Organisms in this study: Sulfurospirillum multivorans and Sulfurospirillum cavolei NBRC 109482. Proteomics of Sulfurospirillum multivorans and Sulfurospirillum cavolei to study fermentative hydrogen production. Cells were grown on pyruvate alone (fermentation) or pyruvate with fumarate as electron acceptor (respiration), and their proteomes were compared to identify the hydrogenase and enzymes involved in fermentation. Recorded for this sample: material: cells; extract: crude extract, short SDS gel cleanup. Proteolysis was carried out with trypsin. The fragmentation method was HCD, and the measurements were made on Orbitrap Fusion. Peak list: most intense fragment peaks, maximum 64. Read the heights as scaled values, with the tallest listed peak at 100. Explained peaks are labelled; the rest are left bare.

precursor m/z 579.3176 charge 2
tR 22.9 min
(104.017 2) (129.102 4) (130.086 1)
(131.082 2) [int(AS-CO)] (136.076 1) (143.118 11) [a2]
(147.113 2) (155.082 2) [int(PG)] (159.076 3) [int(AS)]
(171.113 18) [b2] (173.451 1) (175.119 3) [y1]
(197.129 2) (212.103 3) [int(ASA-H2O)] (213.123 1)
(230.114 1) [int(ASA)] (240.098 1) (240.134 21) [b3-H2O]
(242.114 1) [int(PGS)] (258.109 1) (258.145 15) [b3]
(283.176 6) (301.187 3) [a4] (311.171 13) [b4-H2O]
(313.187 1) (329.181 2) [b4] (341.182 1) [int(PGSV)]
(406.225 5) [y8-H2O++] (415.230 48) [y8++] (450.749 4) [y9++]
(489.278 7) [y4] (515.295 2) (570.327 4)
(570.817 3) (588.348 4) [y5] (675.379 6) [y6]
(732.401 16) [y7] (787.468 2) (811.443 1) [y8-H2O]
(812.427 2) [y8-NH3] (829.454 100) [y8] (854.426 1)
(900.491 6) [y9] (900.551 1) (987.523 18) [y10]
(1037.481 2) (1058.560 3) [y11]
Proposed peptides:
* VASAPGSVSQVR (99%)
Calculated mass: 1156.6200 Da
Error: +0.5 ppm
Matched intensity: 89%
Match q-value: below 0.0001
Species: Sulfurospirillum multivorans
Neutral mass: 1156.621 Da
Order not fixed by the main ion series: S9-V11